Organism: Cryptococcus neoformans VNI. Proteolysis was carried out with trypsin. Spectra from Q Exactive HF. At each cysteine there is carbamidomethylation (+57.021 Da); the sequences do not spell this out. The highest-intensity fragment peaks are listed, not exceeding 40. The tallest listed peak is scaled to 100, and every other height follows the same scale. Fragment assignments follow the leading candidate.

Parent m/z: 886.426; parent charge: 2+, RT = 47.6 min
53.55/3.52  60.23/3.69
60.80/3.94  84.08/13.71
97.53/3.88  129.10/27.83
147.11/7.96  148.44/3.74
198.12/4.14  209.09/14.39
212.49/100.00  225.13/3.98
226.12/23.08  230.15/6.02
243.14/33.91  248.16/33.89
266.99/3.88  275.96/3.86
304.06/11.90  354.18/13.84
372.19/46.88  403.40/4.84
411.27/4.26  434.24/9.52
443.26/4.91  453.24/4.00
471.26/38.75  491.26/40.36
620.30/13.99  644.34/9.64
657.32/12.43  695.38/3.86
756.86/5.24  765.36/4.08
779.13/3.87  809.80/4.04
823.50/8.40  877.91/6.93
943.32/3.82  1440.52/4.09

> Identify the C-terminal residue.
Lysine (K)

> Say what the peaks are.
84.08 [Imm-K-NH3], 129.10 [y1-H2O], 147.11 [y1], 225.13 [b2-H2O], 226.12 [b2-NH3], 230.15 [y2-H2O], 243.14 [b2], 248.16 [y2], 354.18 [b3-H2O], 372.19 [b3], 434.24 [y3], 443.26 [a4], 453.24 [b4-H2O], 471.26 [b4], 491.26 [y4], 620.30 [y5], 657.32 [b6], 765.36 [y13++], 877.91 [prec-NH3++]

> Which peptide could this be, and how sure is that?
#1 NKEVGEMHNIEGWTK, high